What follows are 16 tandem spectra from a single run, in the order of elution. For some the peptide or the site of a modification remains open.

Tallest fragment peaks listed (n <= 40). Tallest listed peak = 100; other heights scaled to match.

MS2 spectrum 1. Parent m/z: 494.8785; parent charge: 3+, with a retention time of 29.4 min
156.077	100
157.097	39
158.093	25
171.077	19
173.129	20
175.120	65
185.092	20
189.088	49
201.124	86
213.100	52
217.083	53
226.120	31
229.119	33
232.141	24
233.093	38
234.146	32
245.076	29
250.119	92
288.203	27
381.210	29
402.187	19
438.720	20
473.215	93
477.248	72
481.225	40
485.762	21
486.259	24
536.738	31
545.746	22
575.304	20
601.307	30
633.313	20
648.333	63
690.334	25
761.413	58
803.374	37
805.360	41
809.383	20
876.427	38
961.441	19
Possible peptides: {"NYDEGTSDKPYGH": 0.99}
Backbone bonds with an ion: 7 of 12; Taxon: Bombyx mori; Observed mass: 1481.614 Da; Peptide ends: one end was not made by the enzyme
Annotation: 156.077 = y1, 213.100 = y2, 473.215 = y4, 601.307 = y5, 803.374 = y7, 402.187 = y7++, 961.441 = y9, 481.225 = y9++, 545.746 = y10++, 536.738 = y10-H2O++, 250.119 = a2

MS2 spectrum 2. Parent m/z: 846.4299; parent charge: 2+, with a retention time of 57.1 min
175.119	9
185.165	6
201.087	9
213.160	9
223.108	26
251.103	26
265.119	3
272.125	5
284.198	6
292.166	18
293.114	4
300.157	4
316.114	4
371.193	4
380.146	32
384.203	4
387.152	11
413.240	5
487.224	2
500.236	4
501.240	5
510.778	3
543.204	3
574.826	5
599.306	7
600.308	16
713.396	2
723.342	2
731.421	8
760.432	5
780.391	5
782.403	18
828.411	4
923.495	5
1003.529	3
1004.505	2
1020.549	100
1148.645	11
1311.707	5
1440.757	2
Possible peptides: {"SYEYKPYSQASVLR with an M+1 precursor": 0.99}
Backbone bonds with an ion: 7 of 13; Observed mass: 1690.845 Da (M+1 peak)
Annotation: 175.119 = y1, 760.432 = y7, 923.495 = y8, 1020.549 = y9, 510.778 = y9++, 1148.645 = y10, 574.826 = y10++, 1311.707 = y11, 1440.757 = y12, 251.103 = b2, 380.146 = b3, 543.204 = b4, 1003.529 = y9-NH3, 223.108 = a2, 185.165 = internal VL-CO, 213.160 = internal VL, 265.119 = internal YE-CO, 292.166 = internal YK, 293.114 = internal YE

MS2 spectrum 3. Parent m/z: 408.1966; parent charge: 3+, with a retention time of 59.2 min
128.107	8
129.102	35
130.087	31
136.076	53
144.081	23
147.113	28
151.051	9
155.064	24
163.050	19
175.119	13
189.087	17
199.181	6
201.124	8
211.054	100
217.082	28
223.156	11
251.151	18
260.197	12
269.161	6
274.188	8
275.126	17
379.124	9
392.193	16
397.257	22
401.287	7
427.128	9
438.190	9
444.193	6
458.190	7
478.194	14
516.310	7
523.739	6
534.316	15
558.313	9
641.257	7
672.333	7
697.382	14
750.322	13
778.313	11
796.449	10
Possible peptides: {"MGSEVYHHLK + a sodium ion in place of a proton (+21.982 Da) (site open)": 0.90}
Observed mass: 1221.568 Da
Annotation: 147.113 = y1, 260.197 = y2, 397.257 = y3, 534.316 = y4, 697.382 = y5, 796.449 = y6, 427.128 = b4, 129.102 = y1-H2O, 130.087 = y1-NH3, 438.190 = internal YHH, 136.076 = Imm-Y

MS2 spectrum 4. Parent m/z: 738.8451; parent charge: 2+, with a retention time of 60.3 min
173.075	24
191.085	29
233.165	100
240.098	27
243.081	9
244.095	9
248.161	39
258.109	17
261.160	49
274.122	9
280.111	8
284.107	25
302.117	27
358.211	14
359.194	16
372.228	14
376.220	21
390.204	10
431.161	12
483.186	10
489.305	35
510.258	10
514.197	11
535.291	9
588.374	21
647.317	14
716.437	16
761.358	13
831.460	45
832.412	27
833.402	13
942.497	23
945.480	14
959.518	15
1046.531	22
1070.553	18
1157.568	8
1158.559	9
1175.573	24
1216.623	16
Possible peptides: {"(ac)-MQETLANHDFTK": 0.80}
Observed mass: 1475.676 Da
Annotation: 248.161 = y2, 510.258 = y4, 647.317 = y5, 761.358 = y6, 945.480 = y8, 1046.531 = y9, 1175.573 = y10, 302.117 = b2, 431.161 = b3, 1157.568 = y10-H2O, 284.107 = b2-H2O, 514.197 = b4-H2O, 274.122 = a2

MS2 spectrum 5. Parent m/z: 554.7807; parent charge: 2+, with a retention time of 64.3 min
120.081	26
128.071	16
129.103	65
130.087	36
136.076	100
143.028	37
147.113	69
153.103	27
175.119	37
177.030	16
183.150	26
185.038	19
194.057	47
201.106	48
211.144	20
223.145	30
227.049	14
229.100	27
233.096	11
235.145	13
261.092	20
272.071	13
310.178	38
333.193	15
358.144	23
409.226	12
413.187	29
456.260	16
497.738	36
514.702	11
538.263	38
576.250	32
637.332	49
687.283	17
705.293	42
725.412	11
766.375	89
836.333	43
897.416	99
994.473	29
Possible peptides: {"LPMEVAYER with an M+1 precursor": 0.99}
Backbone bonds with an ion: 6 of 8; Observed mass: 1107.547 Da (M+1 peak)
Annotation: 175.119 = y1, 538.263 = y4, 637.332 = y5, 766.375 = y6, 897.416 = y7, 994.473 = y8, 497.738 = y8++, 211.144 = b2, 183.150 = a2, 358.144 = internal PME, 136.076 = Imm-Y

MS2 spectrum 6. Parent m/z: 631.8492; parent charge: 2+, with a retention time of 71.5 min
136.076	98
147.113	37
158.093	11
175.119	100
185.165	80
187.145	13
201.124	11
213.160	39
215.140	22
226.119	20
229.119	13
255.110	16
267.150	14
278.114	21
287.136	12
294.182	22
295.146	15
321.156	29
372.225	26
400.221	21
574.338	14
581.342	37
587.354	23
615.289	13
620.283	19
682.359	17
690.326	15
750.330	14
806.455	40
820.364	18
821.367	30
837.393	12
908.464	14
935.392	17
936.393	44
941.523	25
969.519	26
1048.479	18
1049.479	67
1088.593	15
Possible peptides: {"DRPVLPQYFK": 0.99}
Backbone bonds with an ion: 5 of 9; Observed mass: 1261.684 Da; Peptide ends: one end was not made by the enzyme
Annotation: 147.113 = y1, 294.182 = y2, 682.359 = y5, 574.338 = y9++, 581.342 = b5, 806.455 = b7, 969.519 = b8, 255.110 = b2-NH3, 941.523 = a8, 136.076 = Imm-Y

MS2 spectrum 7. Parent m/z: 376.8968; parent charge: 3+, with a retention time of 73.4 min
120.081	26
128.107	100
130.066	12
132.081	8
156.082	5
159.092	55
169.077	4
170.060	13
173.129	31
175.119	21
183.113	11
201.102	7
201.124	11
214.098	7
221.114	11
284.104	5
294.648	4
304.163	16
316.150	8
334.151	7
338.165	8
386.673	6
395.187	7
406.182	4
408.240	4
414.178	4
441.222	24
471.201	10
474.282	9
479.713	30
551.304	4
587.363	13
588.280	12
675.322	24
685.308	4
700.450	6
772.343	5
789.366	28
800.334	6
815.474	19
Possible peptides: {"ISLDILK(cam)NR": 0.75}
Observed mass: 1127.669 Da
Annotation: 175.119 = y1, 474.282 = y3, 587.363 = y4, 700.450 = y5, 815.474 = y6, 408.240 = y6++, 201.124 = b2, 183.113 = b2-H2O, 173.129 = a2, 316.150 = internal SLD

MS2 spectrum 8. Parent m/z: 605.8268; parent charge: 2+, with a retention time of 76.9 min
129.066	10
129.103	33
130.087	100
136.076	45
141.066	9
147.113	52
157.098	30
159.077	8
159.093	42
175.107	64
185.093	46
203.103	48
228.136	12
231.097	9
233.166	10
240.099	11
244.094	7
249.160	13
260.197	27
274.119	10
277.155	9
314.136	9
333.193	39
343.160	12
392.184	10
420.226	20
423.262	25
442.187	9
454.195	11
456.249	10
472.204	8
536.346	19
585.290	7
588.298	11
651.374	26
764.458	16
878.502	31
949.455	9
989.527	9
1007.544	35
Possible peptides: {"TTENLDLYLK with an M+1 precursor": 0.99}
Backbone bonds with an ion: 8 of 9; Observed mass: 1209.639 Da (M+1 peak)
Annotation: 147.113 = y1, 260.197 = y2, 423.262 = y3, 536.346 = y4, 651.374 = y5, 764.458 = y6, 878.502 = y7, 1007.544 = y8, 203.103 = b2, 129.103 = y1-H2O, 130.087 = y1-NH3, 989.527 = y8-H2O, 185.093 = b2-H2O, 314.136 = b3-H2O, 175.107 = a2, 228.136 = internal NL, 231.097 = internal TE, 244.094 = internal EN, 249.160 = internal LY-CO, 277.155 = internal LY, 343.160 = internal NLD, 392.184 = internal DLY, 456.249 = internal NLDL, 472.204 = internal ENLD, 136.076 = Imm-Y

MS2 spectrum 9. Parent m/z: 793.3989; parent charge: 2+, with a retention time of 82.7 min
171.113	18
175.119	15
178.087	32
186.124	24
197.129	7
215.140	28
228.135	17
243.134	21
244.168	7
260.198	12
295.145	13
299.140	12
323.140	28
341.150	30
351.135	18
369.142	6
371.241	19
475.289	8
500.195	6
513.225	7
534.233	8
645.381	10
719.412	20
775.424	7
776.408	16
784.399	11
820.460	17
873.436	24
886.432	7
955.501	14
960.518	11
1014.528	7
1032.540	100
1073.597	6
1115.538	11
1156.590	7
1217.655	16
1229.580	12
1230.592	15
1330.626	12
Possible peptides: {"AAITNC(cam)YFTAAINR": 0.90}
Backbone bonds with an ion: 5 of 13; Taxon: Bombyx mori; Observed mass: 1584.783 Da; Peptide ends: one end was not made by the enzyme
Annotation: 175.119 = y1, 955.501 = y8, 1115.538 = y9, 1229.580 = y10, 1330.626 = y11, 784.399 = precursor-H2O++, 1230.592 = y10 M+1

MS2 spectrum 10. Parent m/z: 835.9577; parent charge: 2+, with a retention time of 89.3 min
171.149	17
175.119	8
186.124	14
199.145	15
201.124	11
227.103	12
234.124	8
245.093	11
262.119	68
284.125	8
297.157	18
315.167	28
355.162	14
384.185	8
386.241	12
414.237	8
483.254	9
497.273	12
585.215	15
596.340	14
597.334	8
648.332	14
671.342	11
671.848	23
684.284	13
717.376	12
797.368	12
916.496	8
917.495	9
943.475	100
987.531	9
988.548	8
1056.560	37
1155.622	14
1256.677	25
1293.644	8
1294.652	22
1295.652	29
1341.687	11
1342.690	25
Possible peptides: {"LSNVTVIPEAGDDVLK with an M+1 precursor": 0.90}
Backbone bonds with an ion: 7 of 15; Taxon: Bombyx mori; Observed mass: 1669.901 Da (M+1 peak)
Annotation: 717.376 = y7, 943.475 = y9, 1056.560 = y10, 1155.622 = y11, 1256.677 = y12, 201.124 = b2, 315.167 = b3, 414.237 = b4, 297.157 = b3-H2O, 497.273 = b5-H2O, 596.340 = b6-H2O, 1293.644 = b13-H2O, 386.241 = a4, 227.103 = internal PE, 355.162 = internal PEAG, 585.215 = internal PEAGDD, 1294.652 = b13-H2O M+1, 1295.652 = b13-H2O M+2

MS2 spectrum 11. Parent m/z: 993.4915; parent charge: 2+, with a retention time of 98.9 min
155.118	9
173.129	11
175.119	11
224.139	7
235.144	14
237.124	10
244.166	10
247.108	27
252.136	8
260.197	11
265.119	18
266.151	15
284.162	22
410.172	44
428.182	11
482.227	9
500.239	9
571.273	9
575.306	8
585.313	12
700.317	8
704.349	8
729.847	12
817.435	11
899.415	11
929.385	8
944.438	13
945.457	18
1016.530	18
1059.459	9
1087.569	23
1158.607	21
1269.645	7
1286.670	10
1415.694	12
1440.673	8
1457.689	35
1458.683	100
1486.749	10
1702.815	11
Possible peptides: {"(ac)-LQSEAEQAAAQLEDAELK": 0.85}
Backbone bonds with an ion: 11 of 17; Observed mass: 1984.968 Da
Annotation: 260.197 = y2, 575.306 = y5, 704.349 = y6, 817.435 = y7, 1016.530 = y9, 1087.569 = y10, 1158.607 = y11, 1286.670 = y12, 1415.694 = y13, 1486.749 = y14, 1702.815 = y16, 284.162 = b2, 500.239 = b4, 571.273 = b5, 700.317 = b6, 899.415 = b8, 1269.645 = y12-NH3, 266.151 = b2-H2O, 482.227 = b4-H2O

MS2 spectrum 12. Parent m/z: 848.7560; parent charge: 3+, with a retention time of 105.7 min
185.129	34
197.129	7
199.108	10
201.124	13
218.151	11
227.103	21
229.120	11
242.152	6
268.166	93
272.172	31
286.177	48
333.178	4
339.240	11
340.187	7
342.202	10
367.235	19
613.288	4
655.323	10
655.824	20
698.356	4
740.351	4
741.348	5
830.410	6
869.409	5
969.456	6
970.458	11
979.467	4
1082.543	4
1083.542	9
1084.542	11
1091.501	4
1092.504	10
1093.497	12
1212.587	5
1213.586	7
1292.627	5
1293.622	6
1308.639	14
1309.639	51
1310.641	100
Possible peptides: unknown
Observed mass: 2543.246 Da

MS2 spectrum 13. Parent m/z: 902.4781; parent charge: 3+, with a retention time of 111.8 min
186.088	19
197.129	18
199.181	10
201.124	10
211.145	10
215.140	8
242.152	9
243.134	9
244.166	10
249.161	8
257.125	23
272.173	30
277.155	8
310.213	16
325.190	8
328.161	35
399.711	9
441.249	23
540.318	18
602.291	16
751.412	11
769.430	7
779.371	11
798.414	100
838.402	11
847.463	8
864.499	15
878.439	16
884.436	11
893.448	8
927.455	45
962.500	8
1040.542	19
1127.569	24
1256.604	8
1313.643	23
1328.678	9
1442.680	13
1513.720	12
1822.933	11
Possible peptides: {"NAAALVGATLPVLAEGESLEPVSNEPR with an M+1 precursor": 0.99}
Backbone bonds with an ion: 17 of 26; Taxon: Bombyx mori; Observed mass: 2704.412 Da (M+1 peak)
Annotation: 272.173 = y2, 602.291 = y5, 798.414 = y7, 399.711 = y7++, 927.455 = y8, 1040.542 = y9, 1127.569 = y10, 1256.604 = y11, 1313.643 = y12, 1442.680 = y13, 1513.720 = y14, 1822.933 = y17, 186.088 = b2, 257.125 = b3, 328.161 = b4, 441.249 = b5, 540.318 = b6, 769.430 = b9, 751.412 = b9-H2O, 864.499 = b10-H2O, 197.129 = internal PV, 201.124 = internal SL, 211.145 = internal LP, 215.140 = internal TL, 243.134 = internal LE, 310.213 = internal LPV

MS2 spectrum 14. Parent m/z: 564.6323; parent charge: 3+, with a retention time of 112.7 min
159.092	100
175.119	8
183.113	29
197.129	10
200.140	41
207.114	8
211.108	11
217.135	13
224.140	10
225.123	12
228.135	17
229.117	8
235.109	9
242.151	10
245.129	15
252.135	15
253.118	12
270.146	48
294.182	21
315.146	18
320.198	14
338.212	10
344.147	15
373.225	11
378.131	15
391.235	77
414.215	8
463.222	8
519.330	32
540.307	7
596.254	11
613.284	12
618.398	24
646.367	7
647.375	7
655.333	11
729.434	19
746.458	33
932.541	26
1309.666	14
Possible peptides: {"(ac)-LNIDDFWQVKPFK": 0.75}
Observed mass: 1690.875 Da
Annotation: 294.182 = y2, 391.235 = y3, 519.330 = y4, 618.398 = y5, 746.458 = y6, 932.541 = y7, 540.307 = y8++, 1309.666 = y10, 655.333 = y10++, 270.146 = b2, 613.284 = b5, 373.225 = y3-H2O, 729.434 = y6-NH3, 252.135 = b2-H2O, 253.118 = b2-NH3, 596.254 = b5-NH3, 242.151 = a2, 200.140 = internal NI-CO, 217.135 = internal PF-CO, 228.135 = internal NI, 229.117 = internal ID, 245.129 = internal PF, 315.146 = internal WQ, 344.147 = internal IDD, 378.131 = internal DDF, 414.215 = internal WQV, 159.092 = Imm-W

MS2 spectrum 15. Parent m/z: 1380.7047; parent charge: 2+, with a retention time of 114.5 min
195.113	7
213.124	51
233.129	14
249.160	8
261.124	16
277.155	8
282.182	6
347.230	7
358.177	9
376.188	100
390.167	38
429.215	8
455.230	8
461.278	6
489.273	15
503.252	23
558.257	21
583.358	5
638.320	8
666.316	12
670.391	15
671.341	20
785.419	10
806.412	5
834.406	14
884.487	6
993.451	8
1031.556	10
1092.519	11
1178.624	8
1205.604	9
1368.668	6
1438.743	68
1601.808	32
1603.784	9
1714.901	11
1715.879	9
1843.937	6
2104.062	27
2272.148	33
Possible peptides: {"(ac)-GLYLPAPYEIYPYFFVDSHVISK": 0.85}
Backbone bonds with an ion: 15 of 22; Observed mass: 2759.395 Da
Annotation: 347.230 = y3, 583.358 = y5, 670.391 = y6, 785.419 = y7, 884.487 = y8, 1031.556 = y9, 1178.624 = y10, 1438.743 = y12, 1601.808 = y13, 1714.901 = y14, 1843.937 = y15, 2104.062 = y17, 2272.148 = y19, 213.124 = b2, 376.188 = b3, 489.273 = b4, 195.113 = b2-H2O, 358.177 = b3-H2O, 461.278 = a4, 233.129 = internal PY-CO, 249.160 = internal LY-CO, 261.124 = internal PY, 277.155 = internal LY, 282.182 = internal LPA, 390.167 = internal PYE, 429.215 = internal PAPY, 503.252 = internal PYEI, 558.257 = internal PAPYE, 666.316 = internal PYEIY, 671.341 = internal PAPYEI

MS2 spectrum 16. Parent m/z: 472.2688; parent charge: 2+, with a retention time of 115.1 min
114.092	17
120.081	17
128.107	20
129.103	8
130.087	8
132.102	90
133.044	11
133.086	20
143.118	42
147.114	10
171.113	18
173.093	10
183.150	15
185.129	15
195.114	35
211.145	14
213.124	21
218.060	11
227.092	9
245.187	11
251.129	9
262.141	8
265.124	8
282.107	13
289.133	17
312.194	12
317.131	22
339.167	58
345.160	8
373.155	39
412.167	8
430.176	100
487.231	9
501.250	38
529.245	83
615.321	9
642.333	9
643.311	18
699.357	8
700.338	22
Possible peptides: {"(ac)-VAC(cam)GVIGIL": 0.90}
Backbone bonds with an ion: 7 of 8; Observed mass: 942.523 Da
Annotation: 132.102 = y1, 245.187 = y2, 213.124 = b2, 373.155 = b3, 430.176 = b4, 529.245 = b5, 642.333 = b6, 699.357 = b7, 195.114 = b2-H2O, 412.167 = b4-H2O, 114.092 = a1, 185.129 = a2, 345.160 = a3, 501.250 = a5, 143.118 = internal IG-CO, 171.113 = internal IG, 218.060 = internal C(cam)G, 317.131 = internal C(cam)GV, 133.044 = Imm-C(cam)

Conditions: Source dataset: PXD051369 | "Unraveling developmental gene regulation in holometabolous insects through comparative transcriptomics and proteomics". Sample organism: Bombyx mori. The sample: material: whole animal; time: pupa, day 3 post-pupation; stage: pupa. Proteolysis: trypsin. The instrument in this experiment was Orbitrap Exploris 480; ions were fragmented by HCD.